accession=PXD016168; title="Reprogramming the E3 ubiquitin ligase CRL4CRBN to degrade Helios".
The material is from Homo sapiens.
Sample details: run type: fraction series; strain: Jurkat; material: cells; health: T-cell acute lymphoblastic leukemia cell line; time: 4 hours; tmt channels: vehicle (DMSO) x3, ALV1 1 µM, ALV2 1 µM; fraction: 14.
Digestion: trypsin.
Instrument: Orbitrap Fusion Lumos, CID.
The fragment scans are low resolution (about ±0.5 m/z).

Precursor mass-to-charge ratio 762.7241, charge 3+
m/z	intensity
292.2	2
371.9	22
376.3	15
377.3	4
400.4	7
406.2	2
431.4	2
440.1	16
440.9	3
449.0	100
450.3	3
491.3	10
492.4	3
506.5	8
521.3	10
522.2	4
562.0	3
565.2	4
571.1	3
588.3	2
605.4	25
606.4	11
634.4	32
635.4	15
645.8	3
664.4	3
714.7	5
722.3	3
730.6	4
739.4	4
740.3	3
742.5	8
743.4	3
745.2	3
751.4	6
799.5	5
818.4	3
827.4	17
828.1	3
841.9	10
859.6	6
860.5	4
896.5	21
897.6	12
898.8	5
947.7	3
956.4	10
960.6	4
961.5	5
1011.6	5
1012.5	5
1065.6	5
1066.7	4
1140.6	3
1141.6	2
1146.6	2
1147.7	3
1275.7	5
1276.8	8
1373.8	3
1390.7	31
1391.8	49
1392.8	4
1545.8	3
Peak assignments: 371.9 is y4(2+); 376.3 is y1; 377.3 is y1 13C; 400.4 is y5(2+); 449.0 is y6(2+); 450.3 is b2; 491.3 is y2; 492.4 is y2 13C; 506.5 is y7(2+); 521.3 is b3; 522.2 is b3 13C; 571.1 is y8(2+); 605.4 is y3; 606.4 is y3 13C; 634.4 is b4; 635.4 is b4 13C; 742.5 is y4; 743.4 is y4 13C; 799.5 is y5; 827.4 is y12(2+); 841.9 is b13(2+); 859.6 is b6; 860.5 is b6 13C; 896.5 is y6; 897.6 is y6 13C; 956.4 is b15(2+); 960.6 is b7; 1011.6 is y7; 1140.6 is y8; 1141.6 is y8 13C; 1146.6 is b8; 1275.7 is b9; 1390.7 is b10
Sequence: [TMT6plex]-YGAIPQTWEDPGHNDK[TMT6plex] (0.99)
Modifications: a TMT 6/10/11-plex tag on the N-terminus and a TMT 6/10/11-plex tag on K16
Monoisotopic mass: 2285.1482 Da
Mass error: +1.0 ppm
Share of listed intensity explained: 71%
Bond coverage: 13 of 15
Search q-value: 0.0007
Protein match: Inorganic pyrophosphatase (PPA1, Q15181)
Protein positions: 94-109
Protein's organism: Homo sapiens
Measured neutral mass: 2285.150 Da
Order not fixed by the main ion series: Y1-G2, P5-Q6